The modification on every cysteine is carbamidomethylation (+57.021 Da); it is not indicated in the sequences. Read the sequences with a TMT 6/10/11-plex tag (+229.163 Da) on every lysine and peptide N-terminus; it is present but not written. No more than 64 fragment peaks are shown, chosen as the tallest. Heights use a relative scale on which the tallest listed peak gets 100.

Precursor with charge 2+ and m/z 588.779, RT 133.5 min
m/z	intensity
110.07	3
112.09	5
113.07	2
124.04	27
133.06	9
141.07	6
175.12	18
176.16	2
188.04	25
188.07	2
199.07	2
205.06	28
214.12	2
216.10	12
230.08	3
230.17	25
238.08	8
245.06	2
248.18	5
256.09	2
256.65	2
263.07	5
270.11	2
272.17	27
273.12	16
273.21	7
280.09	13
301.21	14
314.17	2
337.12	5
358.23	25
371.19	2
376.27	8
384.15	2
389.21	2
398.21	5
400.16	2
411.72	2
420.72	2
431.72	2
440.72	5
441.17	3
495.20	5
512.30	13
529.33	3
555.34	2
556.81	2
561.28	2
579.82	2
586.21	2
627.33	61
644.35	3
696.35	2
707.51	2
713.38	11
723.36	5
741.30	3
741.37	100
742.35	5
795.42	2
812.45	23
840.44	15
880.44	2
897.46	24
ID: AGPGDNVGM[+15.9949]N (almost certain, 99%)
Mods: oxidation on M9 | Formula: C44[13C]4H78N13[15N]O18S | Intensity explained: 67% | Backbone bonds with an ion: 8 of 9 | Precursor neutral mass: 1175.543 Da | Cleavage: one end was not made by the enzyme
Assignments: [(133.06, "y1"), (205.06, "int. GM[+15.9949]"), (214.12, "int. NV"), (216.10, "y2-CH4SO"), (230.08, "int. DN"), (230.17, "tag ion"), (263.07, "y2-NH3"), (270.11, "int. PGD"), (273.12, "y3-CH4SO"), (273.21, "a1"), (280.09, "y2"), (301.21, "b1"), (337.12, "y3"), (358.23, "b2"), (384.15, "int. PGDN"), (512.30, "b4"), (627.33, "b5"), (713.38, "a6"), (723.36, "b6-H2O"), (741.37, "b6"), (812.45, "a7"), (840.44, "b7"), (880.44, "b8-NH3"), (897.46, "b8")]

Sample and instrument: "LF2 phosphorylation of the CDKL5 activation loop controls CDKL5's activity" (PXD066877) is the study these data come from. The material is from Chlamydomonas reinhardtii. The sample: method: TMT 6-plex, Q Exactive Plus. The protease used was trypsin. For these spectra the fragmentation method was HCD.